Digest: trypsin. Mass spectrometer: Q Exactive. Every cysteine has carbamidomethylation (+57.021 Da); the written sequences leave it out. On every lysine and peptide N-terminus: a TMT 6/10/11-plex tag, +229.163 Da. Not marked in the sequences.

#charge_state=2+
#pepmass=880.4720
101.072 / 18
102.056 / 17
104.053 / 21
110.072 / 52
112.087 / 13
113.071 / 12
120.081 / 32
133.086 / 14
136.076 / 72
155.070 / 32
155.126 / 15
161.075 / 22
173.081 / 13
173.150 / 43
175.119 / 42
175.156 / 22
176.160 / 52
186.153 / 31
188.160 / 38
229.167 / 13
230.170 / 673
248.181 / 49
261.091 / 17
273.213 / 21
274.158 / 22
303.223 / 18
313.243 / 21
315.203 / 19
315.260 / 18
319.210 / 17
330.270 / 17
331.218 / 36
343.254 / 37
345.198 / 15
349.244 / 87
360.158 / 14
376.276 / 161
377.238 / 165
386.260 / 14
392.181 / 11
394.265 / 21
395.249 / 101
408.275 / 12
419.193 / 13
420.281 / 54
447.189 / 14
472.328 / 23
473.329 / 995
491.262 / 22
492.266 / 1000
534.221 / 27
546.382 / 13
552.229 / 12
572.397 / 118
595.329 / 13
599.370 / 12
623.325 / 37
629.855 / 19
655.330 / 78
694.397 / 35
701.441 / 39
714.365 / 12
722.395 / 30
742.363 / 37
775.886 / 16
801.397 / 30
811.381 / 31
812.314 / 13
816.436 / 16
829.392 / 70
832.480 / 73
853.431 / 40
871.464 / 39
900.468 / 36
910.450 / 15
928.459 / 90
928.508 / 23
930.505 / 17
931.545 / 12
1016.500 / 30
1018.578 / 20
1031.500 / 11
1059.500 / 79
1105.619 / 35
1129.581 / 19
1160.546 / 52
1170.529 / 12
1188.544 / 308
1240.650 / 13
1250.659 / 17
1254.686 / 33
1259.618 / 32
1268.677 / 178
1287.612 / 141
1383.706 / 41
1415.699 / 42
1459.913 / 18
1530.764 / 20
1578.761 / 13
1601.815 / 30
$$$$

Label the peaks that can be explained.
102.056: imm E
104.053: imm M
120.081: imm F
136.076: imm Y
230.170: tag ion
261.091: int(ME)
349.244: a1
360.158: int(VME)
376.276: y1
377.238: b1
447.189: int(SVME)
473.329: y2
492.266: b2
572.397: y3
655.330: b3
701.441: y4
714.365: a4
742.363: b4
801.397: a5
811.381: b5-H2O
829.392: b5
832.480: y5
871.464: precursor-H2O^2
900.468: a6
910.450: b6-H2O
928.459: b6
931.545: y6
1018.578: y7
1031.500: a7
1059.500: b7
1105.619: y8
1160.546: a8
1170.529: b8-H2O
1188.544: b8
1250.659: y9-H2O
1259.618: a9
1268.677: y9
1287.612: b9
1383.706: y10

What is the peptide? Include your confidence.
FN[Deamidated]YSSVMEVPK
Probability correct: 99%
Other candidates: none